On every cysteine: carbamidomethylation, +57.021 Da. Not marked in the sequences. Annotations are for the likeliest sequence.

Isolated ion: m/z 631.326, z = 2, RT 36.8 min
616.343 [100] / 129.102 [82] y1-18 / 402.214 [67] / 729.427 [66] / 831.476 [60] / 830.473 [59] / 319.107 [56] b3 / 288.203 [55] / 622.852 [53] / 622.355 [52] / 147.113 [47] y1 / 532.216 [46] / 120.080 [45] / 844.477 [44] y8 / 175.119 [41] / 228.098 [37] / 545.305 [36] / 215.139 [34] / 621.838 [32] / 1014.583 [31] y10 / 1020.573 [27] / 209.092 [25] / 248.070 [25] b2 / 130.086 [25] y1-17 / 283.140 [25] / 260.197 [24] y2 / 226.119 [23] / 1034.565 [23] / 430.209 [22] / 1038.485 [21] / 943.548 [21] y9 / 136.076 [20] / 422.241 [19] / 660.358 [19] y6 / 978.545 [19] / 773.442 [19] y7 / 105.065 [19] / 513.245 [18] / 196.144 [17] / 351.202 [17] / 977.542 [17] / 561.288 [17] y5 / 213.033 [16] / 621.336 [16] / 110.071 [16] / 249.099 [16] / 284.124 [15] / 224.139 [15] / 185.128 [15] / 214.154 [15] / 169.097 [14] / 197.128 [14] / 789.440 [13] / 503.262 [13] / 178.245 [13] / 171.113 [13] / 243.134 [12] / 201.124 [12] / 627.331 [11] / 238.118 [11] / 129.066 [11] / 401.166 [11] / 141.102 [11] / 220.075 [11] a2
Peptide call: SCAVALVDADIK
Certainty: 0.99
Other candidates: nothing close
Molecular formula: C53H92N14O19S | Calculated mass: 1260.6384 Da | Backbone bonds with an ion: 8 of 11 | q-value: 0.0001 | Species: Prevotella intermedia | Precursor neutral mass: 1260.637 Da | Order not shown by the fragments: S1-C2, D8-D10

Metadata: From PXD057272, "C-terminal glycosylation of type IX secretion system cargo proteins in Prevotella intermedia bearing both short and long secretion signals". Sample from Prevotella intermedia ATCC 25611 = DSM 20706. Sample conditions: strain: ATCC 25611; medium: brain-heart infusion and tryptic soy broth with hemin, vitamin K and cysteine; time: 24 h growth. The peptides result from digestion with trypsin. Spectra from Orbitrap Fusion Lumos.